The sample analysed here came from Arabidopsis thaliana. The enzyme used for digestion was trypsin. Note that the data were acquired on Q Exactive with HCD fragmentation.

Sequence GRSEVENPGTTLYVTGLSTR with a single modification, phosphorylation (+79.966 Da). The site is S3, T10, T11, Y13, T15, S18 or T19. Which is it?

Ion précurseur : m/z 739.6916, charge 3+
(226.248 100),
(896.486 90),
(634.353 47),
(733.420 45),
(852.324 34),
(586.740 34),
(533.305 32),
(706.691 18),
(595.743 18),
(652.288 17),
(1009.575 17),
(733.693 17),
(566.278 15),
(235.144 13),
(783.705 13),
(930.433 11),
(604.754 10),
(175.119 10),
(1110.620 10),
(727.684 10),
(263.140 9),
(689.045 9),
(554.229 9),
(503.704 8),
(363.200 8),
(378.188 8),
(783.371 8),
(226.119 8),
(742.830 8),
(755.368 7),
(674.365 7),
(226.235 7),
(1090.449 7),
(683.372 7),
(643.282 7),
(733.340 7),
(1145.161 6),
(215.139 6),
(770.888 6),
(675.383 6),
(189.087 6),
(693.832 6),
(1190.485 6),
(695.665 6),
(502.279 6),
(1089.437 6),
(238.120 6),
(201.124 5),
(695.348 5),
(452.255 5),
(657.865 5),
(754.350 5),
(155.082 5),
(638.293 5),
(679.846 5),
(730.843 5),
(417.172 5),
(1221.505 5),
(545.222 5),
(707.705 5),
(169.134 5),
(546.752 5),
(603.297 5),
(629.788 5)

The site that agrees with b9^2 at 503.704, y13^2 at 683.372 and b7 at 852.324 is S3 and not T10. b10^2 at 554.229, b7 at 852.324 and y10 at 1110.620 can be explained by S3 but not by T11. Evidence: b7 at 852.324, y8 at 896.486 and y9 at 1009.575. Fits S3. Does not fit Y13. The peptide is GRS[Phospho]EVENPGTTLYVTGLSTR; the site is S3.

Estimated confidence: 0.99
Annotation:
155.08	internal PG
175.12	y1
189.09	internal ST
201.12	internal VT
215.14	internal TL
235.14	internal YV-CO
263.14	internal YV
363.20	y3
503.70	b9^2
533.31	y5
545.22	b10-H2O^2
554.23	b10^2
595.74	b11-H2O^2
604.75	b11^2
634.35	y6
652.29	b12-H2O^2
674.37	y13-H2O^2
683.37	y13^2
693.83	b13-H3PO4^2
733.42	y7
733.69	precursor-H2O^3
742.83	b13^2
754.35	b7-H3PO4
852.32	b7
896.49	y8
1009.58	y9
1089.44	b10-H2O
1090.45	b10-H2O isotope
1110.62	y10
1190.49	b11-H2O